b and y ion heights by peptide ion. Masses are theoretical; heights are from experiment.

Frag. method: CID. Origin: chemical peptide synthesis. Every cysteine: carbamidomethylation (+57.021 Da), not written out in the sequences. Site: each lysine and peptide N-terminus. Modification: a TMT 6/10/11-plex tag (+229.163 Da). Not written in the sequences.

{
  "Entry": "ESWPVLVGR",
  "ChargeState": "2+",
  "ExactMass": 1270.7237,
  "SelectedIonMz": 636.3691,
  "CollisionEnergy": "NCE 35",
  "Mz": [232.1404, 331.2088, 359.2128, 444.2929, 446.2448, 457.2664, 543.3613, 640.4141, 729.3769, 826.4934, 828.4453, 913.5254, 941.5294, 1040.5978, 1097.6193],
  "i": [741, 2963, 5556, 1851, 4815, 741, 741, 2593, 741, 4073, 9629, 10000, 7034, 3334, 4444],
  "ion": ["y2", "y3", "b1", "y4", "b2", "y8 2+", "y5", "y6", "b4", "y7", "b5", "y8", "b6", "b7", "b8"]
}

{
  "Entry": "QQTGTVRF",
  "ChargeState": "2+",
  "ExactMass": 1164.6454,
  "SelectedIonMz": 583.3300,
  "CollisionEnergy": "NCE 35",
  "Mz": [358.2288, 486.2874, 500.7905, 644.3565, 680.3726, 745.4042, 808.4312, 844.4726],
  "i": [3635, 4546, 10000, 1818, 1818, 5454, 4546, 5454],
  "ion": ["b1", "b2", "b7 2+", "b4", "y6", "b5", "y7", "b6"]
}

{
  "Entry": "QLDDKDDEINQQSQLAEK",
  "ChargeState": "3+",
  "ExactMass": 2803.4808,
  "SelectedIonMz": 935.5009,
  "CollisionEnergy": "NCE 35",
  "Mz": [358.2288, 376.2757, 471.3128, 505.3183, 529.8160, 576.3555, 586.3398, 587.3294, 644.8429, 689.4395, 701.3668, 709.3642, 765.9062, 816.4255, 817.4981, 822.9277, 873.9390, 886.9570, 904.5301, 950.9863, 994.5023, 1032.5887, 1052.5680, 1058.6246, 1110.0814, 1115.0736, 1150.5922, 1160.6472, 1167.5948, 1173.6516, 1215.1134, 1224.1370, 1274.6902, 1288.6785, 1387.7743, 1417.7211, 1516.8169, 1530.8052, 1631.8438, 1644.8481, 1746.8707, 1772.9067],
  "i": [1200, 2500, 700, 2600, 300, 5000, 5601, 7798, 10000, 3999, 4800, 3501, 3201, 300, 2000, 1801, 400, 3201, 5200, 3799, 2500, 1899, 7300, 4800, 3301, 5298, 2100, 900, 1100, 900, 4099, 1300, 1700, 1801, 700, 500, 2500, 1100, 1700, 500, 100, 200],
  "ion": ["b1", "y1", "b2", "y2", "b5 2+", "y3", "b3", "b6 2+", "b7 2+", "y4", "b4", "b8 2+", "b9 2+", "y12 2+", "y5", "b10 2+", "y13 2+", "b11 2+", "y6", "b12 2+", "b13 2+", "y7", "y14 2+", "b5", "y15 2+", "b15 2+", "b16 2+", "y8", "y16 2+", "b6", "b17 2+", "y17 2+", "y9", "b7", "y10", "b8", "y11", "b9", "y12", "b10", "y13", "b11"]
}

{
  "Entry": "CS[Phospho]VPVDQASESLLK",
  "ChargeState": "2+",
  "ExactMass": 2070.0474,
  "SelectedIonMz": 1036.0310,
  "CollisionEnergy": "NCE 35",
  "Mz": [376.2757, 390.2009, 489.3598, 557.1992, 602.4438, 656.2676, 689.4759, 818.5185, 852.3888, 905.5505, 967.4158, 976.5876, 1095.4744, 1104.6462, 1166.5115, 1219.6731, 1318.7416, 1382.5861, 1415.7943, 1514.8628, 1582.7021, 1681.8611, 1695.7863],
  "i": [900, 1200, 500, 500, 200, 500, 1000, 300, 400, 800, 2600, 800, 300, 4399, 300, 900, 100, 200, 10000, 1500, 100, 200, 500],
  "ion": ["y1", "b1", "y2", "b2", "y3", "b3", "y4", "y5", "b5", "y6", "b6", "y7", "b7", "y8", "b8", "y9", "y10", "b10", "y11", "y12", "b12", "y13", "b13"]
}